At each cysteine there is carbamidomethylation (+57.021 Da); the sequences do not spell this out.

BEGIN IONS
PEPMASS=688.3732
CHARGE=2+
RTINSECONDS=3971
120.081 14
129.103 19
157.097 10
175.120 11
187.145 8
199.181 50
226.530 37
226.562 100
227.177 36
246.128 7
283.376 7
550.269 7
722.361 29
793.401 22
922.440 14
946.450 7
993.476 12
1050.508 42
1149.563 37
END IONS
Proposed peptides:
#1 LIVGAEAPTYWR, very high, 99%
Precursor mass error: +1.6 ppm; Cleavages seen: 7 of 11; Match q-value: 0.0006; Measured neutral mass: 1374.732 Da; Residues the ladder does not order: P8-W11
Marked peaks:
VG-CO internal: 129.103
VG internal: 157.097
y1: 175.120
a2: 199.181
b2: 227.177
y5: 722.361
y6: 793.401
y7: 922.440
y8: 993.476
y9: 1050.508
y10: 1149.563

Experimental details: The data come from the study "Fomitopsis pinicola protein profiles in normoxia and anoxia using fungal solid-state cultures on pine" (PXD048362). Organism: Fomitopsis pinicola. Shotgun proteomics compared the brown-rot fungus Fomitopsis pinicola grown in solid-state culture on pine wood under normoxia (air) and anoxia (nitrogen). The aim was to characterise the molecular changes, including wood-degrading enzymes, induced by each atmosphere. Protease: trypsin. MS instrument: Orbitrap Exploris 480.